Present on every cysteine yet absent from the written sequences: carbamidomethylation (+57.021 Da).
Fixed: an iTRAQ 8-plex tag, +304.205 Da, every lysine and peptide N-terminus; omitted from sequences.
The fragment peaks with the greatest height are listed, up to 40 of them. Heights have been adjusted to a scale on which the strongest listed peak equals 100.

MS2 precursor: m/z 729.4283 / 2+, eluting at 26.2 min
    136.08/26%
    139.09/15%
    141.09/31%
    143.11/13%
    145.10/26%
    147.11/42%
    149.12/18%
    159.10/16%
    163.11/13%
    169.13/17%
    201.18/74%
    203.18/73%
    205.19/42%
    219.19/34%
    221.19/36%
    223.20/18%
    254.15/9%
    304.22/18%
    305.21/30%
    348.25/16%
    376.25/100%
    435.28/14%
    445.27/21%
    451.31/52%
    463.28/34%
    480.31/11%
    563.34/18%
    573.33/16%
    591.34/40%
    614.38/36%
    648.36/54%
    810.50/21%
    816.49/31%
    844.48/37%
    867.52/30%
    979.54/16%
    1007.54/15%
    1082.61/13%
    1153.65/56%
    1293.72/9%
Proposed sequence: ASQGPVYK
Estimated confidence: confident
Mods: only the fixed ones | Theoretical neutral mass: 1456.8499 Da | Error: -5.4 ppm | Share of listed intensity explained: 53% | Order not fixed by the main ion series: P5-V6
Ions assigned: 136.08: imm(Y), 254.15: internal GPV, 305.21: intact tag, 348.25: a1, 376.25: b1, 435.28: a2, 445.27: b2-H2O, 451.31: y1, 463.28: b2, 563.34: a3, 573.33: b3-H2O, 591.34: b3, 614.38: y2, 648.36: b4, 810.50: y4, 816.49: a6, 844.48: b6, 867.52: y5, 979.54: a7, 1007.54: b7, 1082.61: y7

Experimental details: The sample comes from Capra hircus. Experimental condition: strain: Anhui white goat; material: ovary; itraq mix: prepubertal and pubertal ovaries. Digested with trypsin. The spectra were recorded on Q Exactive HF.